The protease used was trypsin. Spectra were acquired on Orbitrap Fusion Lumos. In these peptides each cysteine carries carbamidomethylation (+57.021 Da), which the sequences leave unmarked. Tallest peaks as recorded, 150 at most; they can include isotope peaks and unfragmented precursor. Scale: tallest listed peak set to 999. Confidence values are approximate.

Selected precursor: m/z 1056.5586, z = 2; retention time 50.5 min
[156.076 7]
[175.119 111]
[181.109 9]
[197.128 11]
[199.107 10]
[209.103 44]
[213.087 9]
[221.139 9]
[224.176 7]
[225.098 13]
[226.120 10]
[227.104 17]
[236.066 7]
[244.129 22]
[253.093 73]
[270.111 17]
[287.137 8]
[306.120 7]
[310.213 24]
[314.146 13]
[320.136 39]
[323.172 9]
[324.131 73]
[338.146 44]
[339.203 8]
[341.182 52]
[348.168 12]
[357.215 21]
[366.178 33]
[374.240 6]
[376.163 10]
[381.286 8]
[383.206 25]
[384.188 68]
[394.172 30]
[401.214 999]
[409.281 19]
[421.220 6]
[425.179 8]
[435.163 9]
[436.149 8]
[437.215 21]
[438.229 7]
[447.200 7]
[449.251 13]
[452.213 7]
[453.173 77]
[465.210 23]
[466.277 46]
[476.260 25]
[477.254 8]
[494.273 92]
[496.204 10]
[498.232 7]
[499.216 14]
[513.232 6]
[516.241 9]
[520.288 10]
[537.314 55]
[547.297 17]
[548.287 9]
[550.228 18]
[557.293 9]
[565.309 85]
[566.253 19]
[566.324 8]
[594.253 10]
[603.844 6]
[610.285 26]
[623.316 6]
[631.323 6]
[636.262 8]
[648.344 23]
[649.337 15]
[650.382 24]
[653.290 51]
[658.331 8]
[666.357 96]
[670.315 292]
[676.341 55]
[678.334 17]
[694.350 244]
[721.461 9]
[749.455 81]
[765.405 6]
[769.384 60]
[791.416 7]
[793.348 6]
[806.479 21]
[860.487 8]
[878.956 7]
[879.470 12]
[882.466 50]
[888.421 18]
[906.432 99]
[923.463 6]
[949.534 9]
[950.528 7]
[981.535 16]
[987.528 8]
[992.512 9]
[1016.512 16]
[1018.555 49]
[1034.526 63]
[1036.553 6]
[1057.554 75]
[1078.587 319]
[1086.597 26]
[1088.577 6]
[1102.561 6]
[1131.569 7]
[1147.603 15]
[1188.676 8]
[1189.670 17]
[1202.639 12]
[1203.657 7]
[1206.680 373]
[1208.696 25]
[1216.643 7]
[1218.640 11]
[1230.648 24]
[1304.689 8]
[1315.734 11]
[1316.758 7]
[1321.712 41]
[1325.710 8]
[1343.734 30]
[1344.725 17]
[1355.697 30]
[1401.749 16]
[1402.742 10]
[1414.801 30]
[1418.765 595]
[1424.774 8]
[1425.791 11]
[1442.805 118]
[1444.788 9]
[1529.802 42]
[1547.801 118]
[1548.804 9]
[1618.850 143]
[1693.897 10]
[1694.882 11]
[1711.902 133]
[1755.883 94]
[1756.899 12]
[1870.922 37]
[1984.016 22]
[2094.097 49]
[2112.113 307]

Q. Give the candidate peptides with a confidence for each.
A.
* KLDHAEPDKPVLVPGDPER - 0.99

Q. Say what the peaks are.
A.
y1: 175.119
y3: 401.214
y4: 516.241
y6: 670.315
y7: 769.384
y8: 882.466
y9: 981.535
y10: 1078.587
y11: 1206.680
y11++: 603.844
y12: 1321.712
y13: 1418.765
y14: 1547.801
y15: 1618.850
y17: 1870.922
y18: 1984.016
y18++: 992.512
b3: 357.215
b4: 494.273
b5: 565.309
b6: 694.350
b8: 906.432
b9: 1034.526
b11: 1230.648
b12: 1343.734
b13: 1442.805
b16: 1711.902
y2-NH3: 287.137
y3-H2O: 383.206
y3-NH3: 384.188
y4-H2O: 498.232
y4-NH3: 499.216
y6-NH3: 653.290
y11-H2O: 1188.676
y12-NH3: 1304.689
y13-NH3: 1401.749
y14-H2O: 1529.802
y14-H2O++: 765.405
b2-H2O: 224.176
b3-H2O: 339.203
b4-H2O: 476.260
b5-H2O: 547.297
b5-NH3: 548.287
b6-H2O: 676.341
b8-H2O: 888.421
b9-H2O: 1016.512
b10-H2O++: 557.293
b12-H2O: 1325.710
b16-H2O: 1693.897
a4: 466.277
a5: 537.314
a6: 666.357
a12: 1315.734
a13: 1414.801
p: 2112.113
int. HA-CO: 181.109
int. PV: 197.128
int. EP-CO: 199.107
int. HA: 209.103
int. PD: 213.087
int. DH-CO: 225.098
int. EP: 227.104
int. DK: 244.129
int. DH: 253.093
int. PGD: 270.111
int. PVL: 310.213
int. HAE-H2O: 320.136
int. DHA: 324.131
int. HAE: 338.146
int. PDK: 341.182
int. LDH: 366.178
int. PVLV: 409.281
int. LDHA: 437.215
int. DHAE: 453.173
int. PGDPE: 496.204
y13-NH3 isotope: 1402.742
y14 isotope: 1548.804

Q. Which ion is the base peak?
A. The ion observed at m/z 401.214 is y3. It represents the last 3 residues (PER), charge 1+.